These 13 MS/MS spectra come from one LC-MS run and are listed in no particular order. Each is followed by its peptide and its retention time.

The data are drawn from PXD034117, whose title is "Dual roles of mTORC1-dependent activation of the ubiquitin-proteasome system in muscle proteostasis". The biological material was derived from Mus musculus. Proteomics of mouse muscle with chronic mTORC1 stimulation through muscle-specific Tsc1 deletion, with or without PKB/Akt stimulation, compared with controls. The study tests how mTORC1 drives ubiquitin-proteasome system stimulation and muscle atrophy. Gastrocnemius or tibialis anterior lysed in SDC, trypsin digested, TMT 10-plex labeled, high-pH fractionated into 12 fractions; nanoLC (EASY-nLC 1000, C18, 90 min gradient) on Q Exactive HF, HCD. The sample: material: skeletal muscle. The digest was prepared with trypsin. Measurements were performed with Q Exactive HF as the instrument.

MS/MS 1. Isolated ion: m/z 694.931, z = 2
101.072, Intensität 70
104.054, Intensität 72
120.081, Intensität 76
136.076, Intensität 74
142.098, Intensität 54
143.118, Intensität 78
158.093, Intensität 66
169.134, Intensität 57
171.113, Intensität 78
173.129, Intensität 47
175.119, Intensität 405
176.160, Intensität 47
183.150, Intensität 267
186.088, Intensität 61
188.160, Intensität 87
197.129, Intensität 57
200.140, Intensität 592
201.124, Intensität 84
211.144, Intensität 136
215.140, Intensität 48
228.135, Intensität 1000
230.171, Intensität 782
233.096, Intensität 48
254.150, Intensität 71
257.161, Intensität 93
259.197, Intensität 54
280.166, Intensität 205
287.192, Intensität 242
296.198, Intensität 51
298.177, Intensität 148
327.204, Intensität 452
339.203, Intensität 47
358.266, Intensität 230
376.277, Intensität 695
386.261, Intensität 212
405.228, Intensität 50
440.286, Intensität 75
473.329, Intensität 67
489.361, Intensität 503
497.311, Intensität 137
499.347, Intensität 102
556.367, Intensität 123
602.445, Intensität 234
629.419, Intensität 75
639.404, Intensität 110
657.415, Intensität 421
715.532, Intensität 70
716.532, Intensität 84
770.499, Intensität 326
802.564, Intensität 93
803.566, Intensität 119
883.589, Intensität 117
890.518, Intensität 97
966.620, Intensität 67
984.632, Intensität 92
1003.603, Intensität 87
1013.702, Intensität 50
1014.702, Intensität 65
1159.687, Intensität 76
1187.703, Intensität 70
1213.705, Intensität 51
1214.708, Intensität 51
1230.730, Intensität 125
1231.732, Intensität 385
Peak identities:
mz,ion
175.119,y1 +R
405.228,y3 +MV
890.518,y8
1003.603,y9 +L
287.192,b1 +[+229.1629]-G
386.261,b2 +V
499.347,b3 +L
556.367,b4 +G
657.415,b5 +T
770.499,b6 +I
883.589,b7 +L
984.632,b8 +T
158.093,y1-NH3
257.161,y2-NH3
639.404,b5-H2O
966.620,b8-H2O
259.197,a1
358.266,a2
629.419,a5
104.054,M immonium
230.171,intact tag
What it could be: {"[+229.1629]-GVLGTILTMVR": "confident"}
Elution time: 92.5 minutes

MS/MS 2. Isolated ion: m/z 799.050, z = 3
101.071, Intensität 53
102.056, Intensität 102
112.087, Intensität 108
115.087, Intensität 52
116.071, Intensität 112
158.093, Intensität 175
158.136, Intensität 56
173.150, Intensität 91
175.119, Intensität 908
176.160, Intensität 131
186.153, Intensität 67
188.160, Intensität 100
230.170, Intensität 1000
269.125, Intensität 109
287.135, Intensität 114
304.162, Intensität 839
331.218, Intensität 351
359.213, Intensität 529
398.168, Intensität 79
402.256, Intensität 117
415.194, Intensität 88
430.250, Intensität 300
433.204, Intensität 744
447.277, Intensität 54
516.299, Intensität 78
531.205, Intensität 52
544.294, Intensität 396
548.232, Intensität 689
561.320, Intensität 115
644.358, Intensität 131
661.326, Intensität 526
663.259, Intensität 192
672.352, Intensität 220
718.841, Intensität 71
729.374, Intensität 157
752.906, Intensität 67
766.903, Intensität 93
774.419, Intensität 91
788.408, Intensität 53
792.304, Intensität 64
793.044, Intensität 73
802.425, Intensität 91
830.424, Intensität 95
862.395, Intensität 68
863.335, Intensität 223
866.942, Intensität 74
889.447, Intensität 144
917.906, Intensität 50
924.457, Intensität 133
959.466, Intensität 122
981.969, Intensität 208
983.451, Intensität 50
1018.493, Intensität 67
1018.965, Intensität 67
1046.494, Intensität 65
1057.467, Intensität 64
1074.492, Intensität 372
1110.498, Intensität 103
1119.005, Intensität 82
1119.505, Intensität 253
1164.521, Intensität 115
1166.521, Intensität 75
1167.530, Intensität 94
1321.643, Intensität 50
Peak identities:
mz,ion
175.119,y1 +R
304.162,y2 +E
433.204,y3 +E
548.232,y4 +D
663.259,y5 +D
792.304,y6 +E
863.335,y7 +A
1321.643,y9 +TK[+229.1629]
661.326,y9^2
718.841,y10^2 +D
862.395,y13^2 +GTE
983.451,y15^2 +NQ
1018.965,y16^2 +A
359.213,b1 +[+229.1629]-E
430.250,b2 +A
544.294,b3 +N
672.352,b4 +Q
729.374,b5 +G
830.424,b6 +T
959.466,b7 +E
1074.492,b8 +D
766.903,b10^2 +TK[+229.1629]
802.425,b11^2 +A
866.942,b12^2 +E
924.457,b13^2 +D
981.969,b14^2 +D
1046.494,b15^2 +E
158.093,y1-NH3
287.135,y2-NH3
415.194,y3-H2O
531.205,y4-NH3
917.906,y14-NH3^2
1057.467,b8-NH3
331.218,a1
402.256,a2
516.299,a3
644.358,a4
793.044,precursor-H2O^3
101.071,Q immonium
102.056,E immonium
112.087,R-NH3 immonium
230.170,intact tag
What it could be: {"[+229.1629]-EANQGTEDTK[+229.1629]AEDDEER": "confident"}
Elution time: 20.7 minutes

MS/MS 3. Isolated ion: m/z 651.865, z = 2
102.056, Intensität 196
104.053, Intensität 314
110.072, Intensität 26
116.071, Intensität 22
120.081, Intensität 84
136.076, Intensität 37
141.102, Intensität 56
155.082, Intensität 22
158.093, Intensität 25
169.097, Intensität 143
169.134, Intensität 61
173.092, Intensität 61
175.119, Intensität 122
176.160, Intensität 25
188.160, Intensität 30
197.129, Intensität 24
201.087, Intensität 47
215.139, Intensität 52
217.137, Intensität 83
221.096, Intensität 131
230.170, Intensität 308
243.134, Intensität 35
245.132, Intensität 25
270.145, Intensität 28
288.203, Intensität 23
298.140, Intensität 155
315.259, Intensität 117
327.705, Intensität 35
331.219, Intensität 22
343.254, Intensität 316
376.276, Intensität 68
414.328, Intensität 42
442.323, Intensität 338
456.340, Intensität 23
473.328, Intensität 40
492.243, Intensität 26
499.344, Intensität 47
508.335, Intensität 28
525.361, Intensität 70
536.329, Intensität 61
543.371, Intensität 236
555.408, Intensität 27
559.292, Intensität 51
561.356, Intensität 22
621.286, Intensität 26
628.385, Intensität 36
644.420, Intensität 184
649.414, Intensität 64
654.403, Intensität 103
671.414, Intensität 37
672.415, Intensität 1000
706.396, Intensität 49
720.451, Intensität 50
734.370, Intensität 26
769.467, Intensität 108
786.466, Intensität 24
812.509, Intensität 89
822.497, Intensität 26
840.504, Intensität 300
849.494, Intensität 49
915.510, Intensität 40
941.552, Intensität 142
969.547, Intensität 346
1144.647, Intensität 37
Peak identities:
mz,ion
221.096,y2 +MA
343.254,b1 +[+229.1629]-L
442.323,b2 +V
543.371,b3 +T
672.415,b4 +E
769.467,b5 +P
840.504,b6 +A
969.547,b7 +E
525.361,b3-H2O
654.403,b4-H2O
822.497,b6-H2O
315.259,a1
414.328,a2
644.420,a4
812.509,a6
941.552,a7
141.102,int(PA-CO)
169.097,int(PA)
173.092,int(AE-CO)
201.087,int(AE)
215.139,int(EI-CO)
217.137,int(IM-CO)
243.134,int(EI)
245.132,int(IM)
298.140,int(EPA)
102.056,E immonium
104.053,M immonium
230.170,intact tag
What it could be: {"[+229.1629]-LVTEPAEIMA": "confident"}
Elution time: 73.6 minutes

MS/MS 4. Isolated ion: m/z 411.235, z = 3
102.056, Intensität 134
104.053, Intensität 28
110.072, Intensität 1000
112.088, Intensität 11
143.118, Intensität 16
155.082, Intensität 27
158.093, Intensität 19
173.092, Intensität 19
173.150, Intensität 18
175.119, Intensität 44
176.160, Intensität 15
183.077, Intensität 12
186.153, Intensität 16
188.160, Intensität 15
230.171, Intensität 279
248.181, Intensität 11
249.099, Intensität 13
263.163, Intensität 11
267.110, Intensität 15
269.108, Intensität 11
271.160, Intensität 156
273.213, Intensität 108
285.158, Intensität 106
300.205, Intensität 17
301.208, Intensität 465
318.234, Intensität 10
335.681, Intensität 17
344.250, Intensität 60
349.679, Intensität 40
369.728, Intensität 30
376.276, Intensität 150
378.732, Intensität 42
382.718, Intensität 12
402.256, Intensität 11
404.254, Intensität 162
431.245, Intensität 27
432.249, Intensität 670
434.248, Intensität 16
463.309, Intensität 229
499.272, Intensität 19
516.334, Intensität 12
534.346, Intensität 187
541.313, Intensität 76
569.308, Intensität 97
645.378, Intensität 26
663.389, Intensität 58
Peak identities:
mz,ion
376.276,y1 +K[+229.1629]
463.309,y2 +S
534.346,y3 +A
663.389,y4 +E
301.208,b1 +[+229.1629]-A
432.249,b2 +M
569.308,b3 +H
285.158,b3^2
349.679,b4^2 +E
516.334,y3-H2O
645.378,y4-H2O
273.213,a1
404.254,a2
541.313,a3
249.099,int(HE-H2O)
267.110,int(HE)
269.108,int(MH)
102.056,E immonium
104.053,M immonium
110.072,H immonium
230.171,intact tag
What it could be: {"[+229.1629]-AMHEASK[+229.1629]": "confident"}
Elution time: 20.7 minutes

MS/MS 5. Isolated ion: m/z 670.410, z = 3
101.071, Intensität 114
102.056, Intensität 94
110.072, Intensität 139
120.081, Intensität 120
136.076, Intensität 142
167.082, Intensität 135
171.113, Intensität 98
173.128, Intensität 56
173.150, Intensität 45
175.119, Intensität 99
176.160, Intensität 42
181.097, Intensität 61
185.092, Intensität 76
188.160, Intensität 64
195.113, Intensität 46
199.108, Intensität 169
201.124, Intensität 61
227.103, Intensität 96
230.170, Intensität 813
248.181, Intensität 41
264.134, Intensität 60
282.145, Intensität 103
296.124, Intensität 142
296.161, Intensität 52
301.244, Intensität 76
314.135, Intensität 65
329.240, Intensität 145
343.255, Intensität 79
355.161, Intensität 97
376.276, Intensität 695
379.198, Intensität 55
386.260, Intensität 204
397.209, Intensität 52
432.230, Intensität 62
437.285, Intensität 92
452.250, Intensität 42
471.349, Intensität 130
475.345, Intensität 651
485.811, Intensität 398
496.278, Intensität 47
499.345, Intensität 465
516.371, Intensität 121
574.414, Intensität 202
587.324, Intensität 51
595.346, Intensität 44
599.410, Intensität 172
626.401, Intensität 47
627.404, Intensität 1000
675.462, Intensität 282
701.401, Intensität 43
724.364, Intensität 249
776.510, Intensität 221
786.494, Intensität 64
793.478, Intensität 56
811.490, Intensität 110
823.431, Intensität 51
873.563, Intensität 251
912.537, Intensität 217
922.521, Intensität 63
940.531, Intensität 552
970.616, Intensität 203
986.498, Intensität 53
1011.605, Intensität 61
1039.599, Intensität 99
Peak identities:
mz,ion
376.276,y1 +K[+229.1629]
475.345,y2 +V
574.414,y3 +V
675.462,y4 +T
776.510,y5 +T
873.563,y6 +P
437.285,y6^2
970.616,y7 +P
485.811,y7^2
329.240,b1 +[+229.1629]-V
386.260,b2 +G
499.345,b3 +L
627.404,b4 +Q
811.490,b6 +PS
940.531,b7 +E
1039.599,b8 +V
793.478,b6-H2O
922.521,b7-H2O
301.244,a1
471.349,a3
599.410,a4
912.537,a7
1011.605,a8
167.082,int(PS-H2O)
171.113,int(GL)
173.128,int(TV-CO)
181.097,int(PT-H2O)
185.092,int(PS)
195.113,int(PP)
199.108,int(PT)
201.124,int(TV)
296.124,int(PSE-H2O)
296.161,int(PPT)
314.135,int(PSE)
397.209,int(PPTT)
496.278,int(PPTTV)
595.346,int(PPTTVV)
101.071,Q immonium
102.056,E immonium
230.170,intact tag
What it could be: {"[+229.1629]-VGLQPSEVPPTTVVK[+229.1629]": "confident"}
Elution time: 62.9 minutes

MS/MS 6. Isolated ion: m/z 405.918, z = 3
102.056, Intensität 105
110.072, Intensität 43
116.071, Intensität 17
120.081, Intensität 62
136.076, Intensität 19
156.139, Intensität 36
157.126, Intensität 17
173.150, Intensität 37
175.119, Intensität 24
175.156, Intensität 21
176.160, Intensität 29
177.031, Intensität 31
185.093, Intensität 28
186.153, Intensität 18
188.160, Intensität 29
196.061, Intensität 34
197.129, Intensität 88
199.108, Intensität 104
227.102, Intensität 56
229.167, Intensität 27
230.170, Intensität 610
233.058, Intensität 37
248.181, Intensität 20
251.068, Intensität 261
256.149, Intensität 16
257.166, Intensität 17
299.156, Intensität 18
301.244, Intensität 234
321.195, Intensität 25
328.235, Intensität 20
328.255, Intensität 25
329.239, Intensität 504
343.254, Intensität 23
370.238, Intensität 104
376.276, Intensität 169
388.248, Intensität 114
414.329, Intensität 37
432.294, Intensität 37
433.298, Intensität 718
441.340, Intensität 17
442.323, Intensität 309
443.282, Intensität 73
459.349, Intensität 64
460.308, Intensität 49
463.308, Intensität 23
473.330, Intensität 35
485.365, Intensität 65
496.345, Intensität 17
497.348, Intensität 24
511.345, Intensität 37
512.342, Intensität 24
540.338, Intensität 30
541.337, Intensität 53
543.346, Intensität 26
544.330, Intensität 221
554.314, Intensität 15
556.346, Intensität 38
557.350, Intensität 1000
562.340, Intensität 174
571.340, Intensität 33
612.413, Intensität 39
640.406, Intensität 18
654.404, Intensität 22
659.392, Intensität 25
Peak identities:
mz,ion
376.276,y1 +K[+229.1629]
433.298,y2 +G
562.340,y3 +E
659.392,y4 +P
329.239,b1 +[+229.1629]-V
442.323,b2 +L
557.350,b3 +D
654.404,b4 +P
544.330,y3-H2O
321.195,y4-H2O^2
301.244,a1
414.329,a2
199.108,int(PE-CO)
227.102,int(PE)
102.056,E immonium
230.170,intact tag
What it could be: {"[+229.1629]-VLDPEGK[+229.1629]": "confident"}
Elution time: 42.6 minutes

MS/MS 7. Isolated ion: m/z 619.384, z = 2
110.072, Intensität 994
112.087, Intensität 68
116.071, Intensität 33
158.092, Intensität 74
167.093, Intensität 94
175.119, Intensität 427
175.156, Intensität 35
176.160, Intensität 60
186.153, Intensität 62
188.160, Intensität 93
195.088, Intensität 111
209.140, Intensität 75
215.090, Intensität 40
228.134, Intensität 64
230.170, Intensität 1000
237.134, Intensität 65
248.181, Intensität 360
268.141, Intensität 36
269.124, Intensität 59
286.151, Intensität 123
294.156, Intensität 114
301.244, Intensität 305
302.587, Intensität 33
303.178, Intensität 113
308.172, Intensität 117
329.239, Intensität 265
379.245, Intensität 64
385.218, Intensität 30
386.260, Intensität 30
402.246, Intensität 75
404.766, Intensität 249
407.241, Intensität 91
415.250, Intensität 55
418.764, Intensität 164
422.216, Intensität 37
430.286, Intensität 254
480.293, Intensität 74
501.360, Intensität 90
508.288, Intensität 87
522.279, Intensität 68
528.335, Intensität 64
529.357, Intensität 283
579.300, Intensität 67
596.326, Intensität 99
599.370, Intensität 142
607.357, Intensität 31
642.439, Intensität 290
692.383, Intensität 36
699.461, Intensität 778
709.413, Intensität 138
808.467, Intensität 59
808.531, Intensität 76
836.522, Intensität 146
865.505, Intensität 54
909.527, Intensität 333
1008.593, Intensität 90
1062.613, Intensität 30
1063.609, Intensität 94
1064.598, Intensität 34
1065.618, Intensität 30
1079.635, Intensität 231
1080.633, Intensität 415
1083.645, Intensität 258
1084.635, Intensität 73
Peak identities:
mz,ion
175.119,y1 +R
303.178,y2 +Q
402.246,y3 +V
596.326,y5 +GH
709.413,y6 +L
909.527,y8 +TV
329.239,b1 +[+229.1629]-V
430.286,b2 +T
529.357,b3 +V
642.439,b4 +L
699.461,b5 +G
836.522,b6 +H
418.764,b6^2
158.092,y1-NH3
286.151,y2-NH3
385.218,y3-NH3
522.279,y4-NH3
579.300,y5-NH3
692.383,y6-NH3
301.244,a1
501.360,a3
167.093,int(GH-CO)
195.088,int(GH)
209.140,int(HV-CO)
228.134,int(VQ)
237.134,int(HV)
294.156,int(GHV)
308.172,int(LGH)
407.241,int(VLGH)
422.216,int(GHVQ)
110.072,H immonium
112.087,R-NH3 immonium
230.170,intact tag
What it could be: {"[+229.1629]-VTVLGHVQR": "confident"}
Elution time: 32.5 minutes

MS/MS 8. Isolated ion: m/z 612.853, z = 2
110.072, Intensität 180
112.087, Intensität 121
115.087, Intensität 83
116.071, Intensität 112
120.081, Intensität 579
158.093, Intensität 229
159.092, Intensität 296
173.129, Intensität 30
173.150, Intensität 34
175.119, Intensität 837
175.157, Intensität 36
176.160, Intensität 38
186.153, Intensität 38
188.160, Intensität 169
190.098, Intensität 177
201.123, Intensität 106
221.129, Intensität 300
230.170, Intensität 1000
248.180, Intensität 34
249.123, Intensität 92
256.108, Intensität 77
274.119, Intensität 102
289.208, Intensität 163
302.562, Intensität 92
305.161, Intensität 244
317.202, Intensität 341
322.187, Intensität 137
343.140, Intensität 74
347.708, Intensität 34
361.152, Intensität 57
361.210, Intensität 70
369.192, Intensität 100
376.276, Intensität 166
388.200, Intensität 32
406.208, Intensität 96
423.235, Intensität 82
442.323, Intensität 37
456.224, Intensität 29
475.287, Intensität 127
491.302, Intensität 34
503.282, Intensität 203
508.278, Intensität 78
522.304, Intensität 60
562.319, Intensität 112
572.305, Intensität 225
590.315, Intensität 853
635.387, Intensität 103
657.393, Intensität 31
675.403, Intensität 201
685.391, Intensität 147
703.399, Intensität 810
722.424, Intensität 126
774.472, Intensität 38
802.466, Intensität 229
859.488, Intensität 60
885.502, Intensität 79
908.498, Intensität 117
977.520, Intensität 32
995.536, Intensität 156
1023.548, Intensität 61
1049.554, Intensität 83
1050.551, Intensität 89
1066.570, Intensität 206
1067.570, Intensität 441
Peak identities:
mz,ion
175.119,y1 +R
322.187,y2 +F
423.235,y3 +T
522.304,y4 +V
635.387,y5 +L
722.424,y6 +S
908.498,y7 +W
317.202,b1 +[+229.1629]-S
503.282,b2 +W
590.315,b3 +S
703.399,b4 +L
802.466,b5 +V
158.093,y1-NH3
305.161,y2-NH3
406.208,y3-NH3
572.305,b3-H2O
685.391,b4-H2O
885.502,b6-H2O
289.208,a1
475.287,a2
562.319,a3
675.403,a4
774.472,a5
173.129,int(SL-CO)
201.123,int(SL)
221.129,int(TF-CO)
249.123,int(TF)
256.108,int(WS-H2O)
274.119,int(WS)
112.087,R-NH3 immonium
120.081,F immonium
159.092,W immonium
230.170,intact tag
What it could be: {"[+229.1629]-SWSLVTFR": "confident"}
Elution time: 68.3 minutes

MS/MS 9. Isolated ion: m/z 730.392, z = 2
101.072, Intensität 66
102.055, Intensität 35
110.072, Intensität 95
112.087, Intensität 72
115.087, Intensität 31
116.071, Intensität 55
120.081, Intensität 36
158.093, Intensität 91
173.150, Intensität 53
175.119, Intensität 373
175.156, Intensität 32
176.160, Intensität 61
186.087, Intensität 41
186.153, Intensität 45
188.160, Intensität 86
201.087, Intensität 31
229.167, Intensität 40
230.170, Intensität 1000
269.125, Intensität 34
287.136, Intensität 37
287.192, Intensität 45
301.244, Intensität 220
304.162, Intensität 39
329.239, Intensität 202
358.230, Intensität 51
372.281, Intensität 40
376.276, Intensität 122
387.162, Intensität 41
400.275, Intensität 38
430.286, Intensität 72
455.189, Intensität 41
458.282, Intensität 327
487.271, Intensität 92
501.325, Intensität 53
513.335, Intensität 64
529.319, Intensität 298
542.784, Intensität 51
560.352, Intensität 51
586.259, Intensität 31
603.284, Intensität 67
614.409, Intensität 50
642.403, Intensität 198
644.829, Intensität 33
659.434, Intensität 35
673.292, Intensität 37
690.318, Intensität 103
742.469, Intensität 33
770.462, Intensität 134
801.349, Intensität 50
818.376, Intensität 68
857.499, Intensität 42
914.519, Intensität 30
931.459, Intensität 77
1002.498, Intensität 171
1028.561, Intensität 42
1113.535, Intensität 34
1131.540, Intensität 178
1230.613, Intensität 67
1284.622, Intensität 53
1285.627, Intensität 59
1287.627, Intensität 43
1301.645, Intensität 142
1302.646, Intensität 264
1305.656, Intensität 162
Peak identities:
mz,ion
175.119,y1 +R
304.162,y2 +E
603.284,y6
690.318,y7 +S
818.376,y8 +Q
931.459,y9 +L
1002.498,y10 +A
1131.540,y11 +E
329.239,b1 +[+229.1629]-V
458.282,b2 +E
529.319,b3 +A
642.403,b4 +L
770.462,b5 +Q
857.499,b6 +S
914.519,b7 +G
1028.561,b9 +GG
158.093,y1-NH3
287.136,y2-NH3
586.259,y6-NH3
673.292,y7-NH3
801.349,y8-NH3
1113.535,y11-H2O
301.244,a1
430.286,a2
501.325,a3
614.409,a4
742.469,a5
186.087,int(GQ)
201.087,int(EA)
101.072,Q immonium
102.055,E immonium
112.087,R-NH3 immonium
230.170,intact tag
What it could be: {"[+229.1629]-VEALQSGGGQER": "confident"}
Elution time: 29.8 minutes

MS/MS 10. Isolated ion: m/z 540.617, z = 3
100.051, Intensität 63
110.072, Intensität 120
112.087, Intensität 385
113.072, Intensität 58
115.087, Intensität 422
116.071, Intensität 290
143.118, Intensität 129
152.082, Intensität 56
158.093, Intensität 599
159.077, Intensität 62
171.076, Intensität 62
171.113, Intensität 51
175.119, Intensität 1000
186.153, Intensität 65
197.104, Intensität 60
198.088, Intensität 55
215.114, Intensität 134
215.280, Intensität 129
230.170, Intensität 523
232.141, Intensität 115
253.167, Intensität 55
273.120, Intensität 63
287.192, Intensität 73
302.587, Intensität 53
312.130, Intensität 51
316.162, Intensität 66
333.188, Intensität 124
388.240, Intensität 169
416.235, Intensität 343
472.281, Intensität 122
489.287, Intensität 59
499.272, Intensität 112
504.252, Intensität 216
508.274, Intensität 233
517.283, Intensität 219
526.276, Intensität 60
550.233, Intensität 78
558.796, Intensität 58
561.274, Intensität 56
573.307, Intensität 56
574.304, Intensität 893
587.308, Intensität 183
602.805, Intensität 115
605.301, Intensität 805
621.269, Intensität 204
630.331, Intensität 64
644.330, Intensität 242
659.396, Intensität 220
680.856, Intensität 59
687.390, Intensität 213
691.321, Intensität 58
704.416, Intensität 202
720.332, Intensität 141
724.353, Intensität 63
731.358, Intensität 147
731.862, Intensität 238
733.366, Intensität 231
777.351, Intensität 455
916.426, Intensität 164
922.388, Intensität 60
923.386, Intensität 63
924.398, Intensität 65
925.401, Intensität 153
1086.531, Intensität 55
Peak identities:
mz,ion
175.119,y1 +R
232.141,y2 +G
333.188,y3 +T
504.252,y5 +GN
605.301,y6 +T
720.332,y7 +D
777.351,y8 +G
602.805,y12^2
287.192,b1 +[+229.1629]-G
416.235,b2 +E
517.283,b3 +T
574.304,b4 +G
687.390,b5 +L
508.274,b8^2 +RGD
558.796,b9^2 +T
587.308,b10^2 +G
644.330,b11^2 +N
158.093,y1-NH3
215.114,y2-NH3
316.162,y3-NH3
916.426,y9-NH3
1086.531,y11-NH3
499.272,b3-H2O
388.240,a2
489.287,a3
659.396,a5
143.118,int(GL-CO)
159.077,int(TG)
171.113,int(GL)
273.120,int(TGN)
112.087,R-NH3 immonium
230.170,intact tag
What it could be: {"[+229.1629]-GETGLRGDTGNTGR": "confident"}
Elution time: 18.8 minutes

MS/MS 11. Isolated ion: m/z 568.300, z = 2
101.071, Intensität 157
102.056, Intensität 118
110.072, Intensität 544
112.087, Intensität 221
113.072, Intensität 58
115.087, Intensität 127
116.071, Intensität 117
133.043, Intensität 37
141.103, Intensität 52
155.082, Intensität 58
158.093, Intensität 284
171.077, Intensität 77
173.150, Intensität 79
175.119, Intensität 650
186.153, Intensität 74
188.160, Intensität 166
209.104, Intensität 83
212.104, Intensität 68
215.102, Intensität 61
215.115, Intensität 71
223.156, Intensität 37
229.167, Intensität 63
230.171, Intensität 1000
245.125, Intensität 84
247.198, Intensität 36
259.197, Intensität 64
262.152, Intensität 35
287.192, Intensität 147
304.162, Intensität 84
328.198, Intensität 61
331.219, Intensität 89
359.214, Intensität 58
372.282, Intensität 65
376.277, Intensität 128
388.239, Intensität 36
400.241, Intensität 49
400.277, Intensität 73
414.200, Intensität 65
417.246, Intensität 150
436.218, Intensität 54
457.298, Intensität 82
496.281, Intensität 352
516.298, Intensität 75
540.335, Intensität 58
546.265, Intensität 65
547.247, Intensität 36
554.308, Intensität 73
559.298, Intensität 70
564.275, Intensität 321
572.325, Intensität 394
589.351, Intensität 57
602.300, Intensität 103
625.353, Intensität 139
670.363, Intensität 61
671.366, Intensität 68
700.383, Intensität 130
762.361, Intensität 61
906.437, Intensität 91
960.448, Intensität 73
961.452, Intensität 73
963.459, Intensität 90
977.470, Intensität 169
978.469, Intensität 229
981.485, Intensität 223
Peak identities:
mz,ion
175.119,y1 +R
262.152,y2 +S
436.218,y4 +SS
564.275,y5 +Q
287.192,b1 +[+229.1629]-G
400.277,b2 +L
457.298,b3 +G
572.325,b4 +D
700.383,b5 +Q
158.093,y1-NH3
245.125,y2-NH3
546.265,y5-H2O
547.247,y5-NH3
259.197,a1
372.282,a2
559.298,precursor-H2O^2
414.200,int(LGDQ)
101.071,Q immonium
112.087,R-NH3 immonium
230.171,intact tag
What it could be: {"[+229.1629]-GLGDQSSSR": "confident"}
Elution time: 17.6 minutes

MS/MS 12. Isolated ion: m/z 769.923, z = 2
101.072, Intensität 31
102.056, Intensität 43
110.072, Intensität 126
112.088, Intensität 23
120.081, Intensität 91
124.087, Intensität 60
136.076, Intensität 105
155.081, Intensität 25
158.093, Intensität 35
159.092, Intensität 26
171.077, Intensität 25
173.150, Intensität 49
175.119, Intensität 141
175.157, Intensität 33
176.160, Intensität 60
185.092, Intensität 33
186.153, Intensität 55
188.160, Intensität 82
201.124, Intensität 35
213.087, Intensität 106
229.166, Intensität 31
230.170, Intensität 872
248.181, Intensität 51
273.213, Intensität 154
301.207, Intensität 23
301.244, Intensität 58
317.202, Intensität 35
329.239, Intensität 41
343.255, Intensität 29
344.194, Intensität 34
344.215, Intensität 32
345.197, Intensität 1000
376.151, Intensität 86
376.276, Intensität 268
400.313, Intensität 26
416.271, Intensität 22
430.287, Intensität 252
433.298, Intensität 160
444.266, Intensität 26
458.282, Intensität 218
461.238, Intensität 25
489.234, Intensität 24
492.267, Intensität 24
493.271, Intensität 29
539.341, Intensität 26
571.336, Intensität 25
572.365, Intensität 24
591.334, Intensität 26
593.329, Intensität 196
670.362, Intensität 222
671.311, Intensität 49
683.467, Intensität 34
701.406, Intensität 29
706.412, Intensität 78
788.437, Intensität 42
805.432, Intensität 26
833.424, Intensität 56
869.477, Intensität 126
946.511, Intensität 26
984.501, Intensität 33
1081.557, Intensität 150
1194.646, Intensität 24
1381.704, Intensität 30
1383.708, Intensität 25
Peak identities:
mz,ion
376.276,y1 +K[+229.1629]
433.298,y2 +G
593.329,y3 +C[+57.0215]
706.412,y4 +L
869.477,y5 +Y
984.501,y6 +D
1081.557,y7 +P
1194.646,y8 +I
345.197,b1 +[+229.1629]-D
458.282,b2 +I
670.362,b4 +PD
833.424,b5 +Y
946.511,b6 +L
416.271,y2-NH3
317.202,a1
430.287,a2
805.432,a5
185.092,int(PD-CO)
213.087,int(PD)
376.151,int(PDY)
489.234,int(IPDY)
136.076,Y immonium
230.170,intact tag
What it could be: {"[+229.1629]-DIPDYLC[+57.0215]GK[+229.1629]": "confident"}
Elution time: 60.7 minutes

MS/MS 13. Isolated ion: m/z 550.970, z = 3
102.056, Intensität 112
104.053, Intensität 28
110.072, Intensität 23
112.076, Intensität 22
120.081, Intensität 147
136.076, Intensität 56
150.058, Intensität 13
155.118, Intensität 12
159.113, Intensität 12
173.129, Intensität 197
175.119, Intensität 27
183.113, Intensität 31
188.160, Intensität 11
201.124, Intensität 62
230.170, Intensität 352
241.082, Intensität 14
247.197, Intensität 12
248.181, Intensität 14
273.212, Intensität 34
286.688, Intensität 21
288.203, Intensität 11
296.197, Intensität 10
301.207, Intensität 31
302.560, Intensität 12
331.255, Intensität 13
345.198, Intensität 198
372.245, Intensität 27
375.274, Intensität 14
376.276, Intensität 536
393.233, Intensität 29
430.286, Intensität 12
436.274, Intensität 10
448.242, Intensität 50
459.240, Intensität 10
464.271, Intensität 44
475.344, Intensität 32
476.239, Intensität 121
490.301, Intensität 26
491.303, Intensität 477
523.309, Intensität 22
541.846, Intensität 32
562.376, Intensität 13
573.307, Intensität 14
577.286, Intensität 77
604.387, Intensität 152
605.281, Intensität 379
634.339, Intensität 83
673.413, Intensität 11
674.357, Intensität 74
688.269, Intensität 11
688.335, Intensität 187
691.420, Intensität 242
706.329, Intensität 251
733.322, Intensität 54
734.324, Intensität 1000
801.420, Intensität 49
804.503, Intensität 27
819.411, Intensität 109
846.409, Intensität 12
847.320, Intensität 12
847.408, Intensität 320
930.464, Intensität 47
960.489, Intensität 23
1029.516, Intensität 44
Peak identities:
mz,ion
376.276,y1 +K[+229.1629]
491.303,y2 +D
604.387,y3 +L
691.420,y4 +S
804.503,y5 +L
345.198,b1 +[+229.1629]-D
476.239,b2 +M
605.281,b3 +E
734.324,b4 +E
847.408,b5 +L
960.489,b6 +L
673.413,y4-H2O
1029.516,b7-H2O
448.242,a2
577.286,a3
706.329,a4
819.411,a5
173.129,int(LS-CO)
183.113,int(LS-H2O)
201.124,int(LS)
102.056,E immonium
104.053,M immonium
230.170,intact tag
What it could be: {"[+229.1629]-DMEELLSLDK[+229.1629]": "probable"}
Elution time: 77.8 minutes